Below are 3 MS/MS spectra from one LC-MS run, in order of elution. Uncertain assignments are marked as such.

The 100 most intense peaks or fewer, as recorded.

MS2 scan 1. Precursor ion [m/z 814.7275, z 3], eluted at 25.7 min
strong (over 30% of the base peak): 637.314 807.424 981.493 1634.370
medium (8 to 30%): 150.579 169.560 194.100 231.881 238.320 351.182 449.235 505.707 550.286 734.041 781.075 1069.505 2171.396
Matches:
1. VTGTHFKPSTSGSSSSSGLSTGSGTK (0.60)
2. another sequence or form (0.40)
Measured neutral mass: 2441.161 Da
Fragment matches: y5 (449.235), y6 (550.286), y7 (637.314), y9 (807.424), y11 (981.493), b23^2 (1069.505)

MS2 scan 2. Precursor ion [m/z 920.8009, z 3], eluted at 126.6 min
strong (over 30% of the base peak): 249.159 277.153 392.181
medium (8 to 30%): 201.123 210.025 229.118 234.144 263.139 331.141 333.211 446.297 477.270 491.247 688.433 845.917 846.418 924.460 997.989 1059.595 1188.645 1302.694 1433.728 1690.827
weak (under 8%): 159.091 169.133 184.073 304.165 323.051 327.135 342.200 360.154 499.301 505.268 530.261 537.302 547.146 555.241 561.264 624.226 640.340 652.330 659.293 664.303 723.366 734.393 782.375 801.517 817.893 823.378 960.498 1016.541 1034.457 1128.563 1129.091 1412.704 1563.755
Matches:
1. YLDIYVFGVGAEMNEEEINKLVSK (0.99)
PTMs: none
Molecular formula: C125H194N28O40S
Monoisotopic mass: 2759.3728 Da
Organism: Salmo salar
Measured neutral mass: 2759.381 Da
Fragment matches: y2 (234.144), y3 (333.211), y4 (446.297), y6 (688.433), y7 (801.517), y9 (1059.595), y10 (1188.645), y11 (1302.694), y12 (1433.728), y15 (1690.827), y15^2 (845.917), y20^2 (1128.563), b2 (277.153), b3 (392.181), b4 (505.268), a2 (249.159), a4 (477.270), int. LD-CO (201.123), int. LD (229.118), int. YV (263.139), int. VFG (304.165), int. LDI (342.200), int. DIYV (491.247), y15^2 13C (846.418)

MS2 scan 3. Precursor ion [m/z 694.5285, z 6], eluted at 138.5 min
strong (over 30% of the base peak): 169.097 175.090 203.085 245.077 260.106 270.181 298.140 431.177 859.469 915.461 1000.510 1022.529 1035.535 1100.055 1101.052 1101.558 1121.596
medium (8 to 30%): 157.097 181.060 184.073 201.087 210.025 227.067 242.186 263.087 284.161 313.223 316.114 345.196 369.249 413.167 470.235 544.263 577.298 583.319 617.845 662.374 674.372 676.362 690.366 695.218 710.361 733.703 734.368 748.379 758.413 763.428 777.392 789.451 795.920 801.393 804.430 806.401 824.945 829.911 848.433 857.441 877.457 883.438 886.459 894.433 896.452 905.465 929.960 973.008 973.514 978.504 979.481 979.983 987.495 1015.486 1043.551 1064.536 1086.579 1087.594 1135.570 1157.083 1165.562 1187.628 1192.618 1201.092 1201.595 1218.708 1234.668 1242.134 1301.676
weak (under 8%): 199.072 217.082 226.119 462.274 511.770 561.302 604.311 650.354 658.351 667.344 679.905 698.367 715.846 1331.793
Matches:
1. MAGLGLYGHYVRPHVGTYLDEAITSIKGYLDKVLPAED (0.90)
PTMs: none
Molecular formula: C190H293N47O56S
Monoisotopic mass: 4161.1245 Da
Organism: Salmo salar
Measured neutral mass: 4161.127 Da
Fragment matches: y2 (263.087), y4 (431.177), y5 (544.263), y8 (886.459), y12^2 (674.372), y15^2 (824.945), y35^3 (1301.676), b2 (203.085), b3 (260.106), b17^2 (905.465), b19^2 (1043.551), b20^2 (1101.052), b20^3 (734.368), b21^2 (1165.562), b21^3 (777.392), b22^2 (1201.092), y2-H2O (245.077), y3-H2O (316.114), y4-H2O (413.167), y18-NH3^2 (973.008), y20-H2O^2 (1086.579), b17-H2O^2 (896.452), b21-NH3^2 (1157.083), a2 (175.090), int. PAE (298.140), int. IKGY (462.274), y18-NH3^2 13C (973.514), b20^2 13C (1101.558), b22^2 13C (1201.595)

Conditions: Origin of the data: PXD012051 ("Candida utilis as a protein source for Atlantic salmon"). The sample was obtained from Salmo salar. Plasma diluted to 40 µg protein, in-solution trypsin digestion, ZipTip C18 cleanup; nanoLC on 50 cm Acclaim PepMap C18 coupled to Q Exactive, DDA top-10 HCD, label-free MS1 quantification with MaxQuant. Sample conditions: material: blood plasma. The protein sample was treated with trypsin for digestion. Acquired on Q Exactive.